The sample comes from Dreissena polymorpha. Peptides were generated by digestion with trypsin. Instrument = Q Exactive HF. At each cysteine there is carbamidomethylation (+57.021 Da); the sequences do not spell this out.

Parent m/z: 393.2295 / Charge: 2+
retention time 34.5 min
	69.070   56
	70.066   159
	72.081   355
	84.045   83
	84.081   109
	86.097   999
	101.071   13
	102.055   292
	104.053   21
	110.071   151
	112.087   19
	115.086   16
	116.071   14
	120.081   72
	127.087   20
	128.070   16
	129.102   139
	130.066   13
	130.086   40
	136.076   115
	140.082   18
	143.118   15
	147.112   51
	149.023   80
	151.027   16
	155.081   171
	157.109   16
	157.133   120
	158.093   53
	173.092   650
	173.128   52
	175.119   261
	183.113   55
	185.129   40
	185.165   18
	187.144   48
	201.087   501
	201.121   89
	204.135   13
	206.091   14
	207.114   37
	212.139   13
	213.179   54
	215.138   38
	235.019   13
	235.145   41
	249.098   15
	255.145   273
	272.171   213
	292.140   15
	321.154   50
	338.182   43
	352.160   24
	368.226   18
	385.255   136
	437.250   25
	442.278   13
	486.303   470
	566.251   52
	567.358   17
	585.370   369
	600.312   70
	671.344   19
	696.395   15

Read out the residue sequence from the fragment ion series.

Taking the precursor at m/z 393.2295 with its charge of 2+, we get a neutral mass of 784.444 Da.

y series, read from the C-terminus, beginning at water plus a proton (19.018):
y1 175.119: +156.101 = R
y2 272.171: +97.052 = P
y3 385.255: +113.084 = L/I
y4 486.303: +101.048 = T
y5 585.370: +99.067 = V
Intact peptide (MH+) less the final y ion: 200.08 = tentatively A + E, order unknown

Partial sequence: <200.08>VTLPR. L = Leu or Ile.

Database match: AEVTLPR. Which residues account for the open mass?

- AE: calculated 200.080, observed 200.08
The whole peptide comes to 784.444 Da, against 784.444 measured.

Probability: 98%
Matched peaks: 175.119 y(1), 272.171 y(2), 385.255 y(3), 486.303 y(4), 585.370 y(5), 201.087 b(2), 157.109 y(1)-H2O, 158.093 y(1)-NH3, 255.145 y(2)-NH3, 368.226 y(3)-NH3, 235.145 y(4)-NH3 2+, 567.358 y(5)-H2O, 173.092 a(2), 187.144 internal TL-CO, 215.138 internal TL, 70.066 imm. P, 72.081 imm. V, 84.045 imm. E-H2O, 86.097 imm. L/I, 102.055 imm. E, 112.087 imm. R-NH3